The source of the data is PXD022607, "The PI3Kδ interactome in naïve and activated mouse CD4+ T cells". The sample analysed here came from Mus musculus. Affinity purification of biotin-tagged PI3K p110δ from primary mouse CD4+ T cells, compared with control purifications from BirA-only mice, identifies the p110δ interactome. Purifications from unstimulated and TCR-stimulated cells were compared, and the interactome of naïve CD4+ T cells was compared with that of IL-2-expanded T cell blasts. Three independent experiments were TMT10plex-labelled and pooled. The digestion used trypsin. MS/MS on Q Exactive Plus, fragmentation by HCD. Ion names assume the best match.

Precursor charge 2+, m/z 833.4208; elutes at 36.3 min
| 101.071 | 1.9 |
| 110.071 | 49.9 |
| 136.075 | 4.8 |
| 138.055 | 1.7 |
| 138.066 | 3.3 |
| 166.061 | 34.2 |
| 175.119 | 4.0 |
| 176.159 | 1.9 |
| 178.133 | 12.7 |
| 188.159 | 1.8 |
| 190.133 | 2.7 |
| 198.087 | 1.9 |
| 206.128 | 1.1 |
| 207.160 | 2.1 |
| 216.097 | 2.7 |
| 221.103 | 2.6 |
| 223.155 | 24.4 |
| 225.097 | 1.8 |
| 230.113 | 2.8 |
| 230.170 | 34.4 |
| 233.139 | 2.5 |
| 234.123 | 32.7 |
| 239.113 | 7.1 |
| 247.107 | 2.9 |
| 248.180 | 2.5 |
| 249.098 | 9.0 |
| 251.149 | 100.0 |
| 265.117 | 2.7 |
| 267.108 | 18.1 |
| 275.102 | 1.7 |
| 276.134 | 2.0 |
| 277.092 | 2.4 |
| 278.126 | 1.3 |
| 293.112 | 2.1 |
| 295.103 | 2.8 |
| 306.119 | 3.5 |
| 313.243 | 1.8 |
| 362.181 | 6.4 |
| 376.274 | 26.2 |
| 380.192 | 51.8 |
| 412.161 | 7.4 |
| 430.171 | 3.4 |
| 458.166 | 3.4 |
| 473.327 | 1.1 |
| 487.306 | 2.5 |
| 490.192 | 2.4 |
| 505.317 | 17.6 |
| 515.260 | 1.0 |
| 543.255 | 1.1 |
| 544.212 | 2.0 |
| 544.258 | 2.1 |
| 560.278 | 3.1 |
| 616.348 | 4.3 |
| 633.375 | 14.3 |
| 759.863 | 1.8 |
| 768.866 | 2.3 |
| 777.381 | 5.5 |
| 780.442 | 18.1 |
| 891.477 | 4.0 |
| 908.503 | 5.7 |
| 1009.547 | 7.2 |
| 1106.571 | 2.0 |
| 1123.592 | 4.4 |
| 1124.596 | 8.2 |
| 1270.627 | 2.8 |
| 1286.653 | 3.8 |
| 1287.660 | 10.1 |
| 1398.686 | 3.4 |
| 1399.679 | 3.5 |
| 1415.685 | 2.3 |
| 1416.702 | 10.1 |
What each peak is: 376.274 y1, 505.317 y2, 633.375 y3, 780.442 y4, 908.503 y5, 1009.547 y6, 1123.592 y7, 1286.653 y8, 1415.685 y9, 251.149 b2, 380.192 b3, 543.255 b4, 487.306 y2-18, 616.348 y3-17, 891.477 y5-17, 1106.571 y7-17, 233.139 b2-18, 362.181 b3-18, 223.155 a2, 515.260 a4, 198.087 internal NT-18, 216.097 internal NT, 230.113 internal TQ, 239.113 internal HE-28, 249.098 internal HE-18, 265.117 internal EY-28, 267.108 internal HE, 275.102 internal EY-18, 276.134 internal QF, 293.112 internal EY, 412.161 internal HEY-18, 430.171 internal HEY, 544.212 internal HEYN, 101.071 imm(Q), 110.071 imm(H), 136.075 imm(Y), 230.170 cleaved tag
Best candidate: LHEYNTQFQEK[+229.1629], probability 99%
Modified residues: a TMT 6/10/11-plex tag on K11 | Calculated monoisotopic mass: 1664.8361 Da | Matched intensity: 72% | Bonds covered: 9 of 10 | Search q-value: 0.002 | Source protein: Phosphatidylinositol 3-kinase regulatory subunit alpha (Pik3r1, P26450) | Species: Mus musculus | Measured neutral mass: 1664.827 Da | Order not fixed by the main ion series: L1-H2